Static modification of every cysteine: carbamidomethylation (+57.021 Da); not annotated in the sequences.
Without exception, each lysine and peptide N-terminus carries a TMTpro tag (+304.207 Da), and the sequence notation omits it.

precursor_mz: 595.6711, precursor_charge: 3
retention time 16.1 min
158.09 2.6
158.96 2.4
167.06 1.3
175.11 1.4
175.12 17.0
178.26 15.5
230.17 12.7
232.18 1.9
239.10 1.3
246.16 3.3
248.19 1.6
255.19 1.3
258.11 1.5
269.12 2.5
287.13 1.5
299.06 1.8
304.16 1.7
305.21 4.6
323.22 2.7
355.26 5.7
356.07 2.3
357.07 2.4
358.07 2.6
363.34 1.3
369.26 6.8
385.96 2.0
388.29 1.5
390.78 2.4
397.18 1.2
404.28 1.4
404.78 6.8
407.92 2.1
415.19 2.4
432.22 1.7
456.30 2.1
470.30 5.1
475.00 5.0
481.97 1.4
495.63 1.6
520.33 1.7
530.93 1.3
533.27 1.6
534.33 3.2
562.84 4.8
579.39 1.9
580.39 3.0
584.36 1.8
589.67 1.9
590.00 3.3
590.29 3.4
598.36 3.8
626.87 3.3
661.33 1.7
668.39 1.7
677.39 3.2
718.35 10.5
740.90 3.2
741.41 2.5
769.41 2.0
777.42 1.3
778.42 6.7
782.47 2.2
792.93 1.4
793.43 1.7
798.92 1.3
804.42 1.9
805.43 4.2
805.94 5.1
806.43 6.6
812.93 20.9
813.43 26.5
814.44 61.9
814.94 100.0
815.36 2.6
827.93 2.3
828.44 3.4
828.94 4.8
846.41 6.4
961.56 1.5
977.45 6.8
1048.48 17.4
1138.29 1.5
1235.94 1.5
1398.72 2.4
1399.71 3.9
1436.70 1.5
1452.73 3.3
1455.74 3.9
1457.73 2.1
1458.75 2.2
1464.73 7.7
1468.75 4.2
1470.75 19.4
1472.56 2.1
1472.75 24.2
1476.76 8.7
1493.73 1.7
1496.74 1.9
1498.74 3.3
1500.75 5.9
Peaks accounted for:
y1	175.12
y2	304.16
y3	432.22
y4	533.27
y5	590.29
y6	661.33
y7	718.35
y8	846.41
y9	977.45
y10	1048.48
b1++	369.26
b2++	404.78
b3++	470.30
b4++	534.33
b5++	562.84
b6++	598.36
b7++	626.87
b8++	677.39
y1-NH3	158.09
y2-NH3	287.13
y3-NH3	415.19
b8-H2O++	668.39
p-H2O+++	589.67
p-NH3+++	590.00
cleaved tag	305.21
Candidate peptides:
1) KAMQGAGTQER: 0.99
Error: +3.1 ppm
Backbone bonds with an ion: 10 of 10
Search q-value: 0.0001
Protein match: Annexin A7 (Anxa7, Q07076)
Protein positions: 243-253
Neutral mass: 1783.991 Da
Order not shown by the fragments: none

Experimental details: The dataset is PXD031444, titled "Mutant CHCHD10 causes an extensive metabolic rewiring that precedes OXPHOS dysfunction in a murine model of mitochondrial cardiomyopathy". Sampled organism(s): Mus musculus. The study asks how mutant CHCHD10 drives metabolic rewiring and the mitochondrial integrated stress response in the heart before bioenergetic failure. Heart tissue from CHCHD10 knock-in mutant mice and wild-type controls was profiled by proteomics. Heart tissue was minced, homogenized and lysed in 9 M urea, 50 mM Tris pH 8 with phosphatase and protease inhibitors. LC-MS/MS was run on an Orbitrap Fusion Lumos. The sample: material: heart. Digest: trypsin. MS/MS on Orbitrap Fusion Lumos, fragmentation by HCD.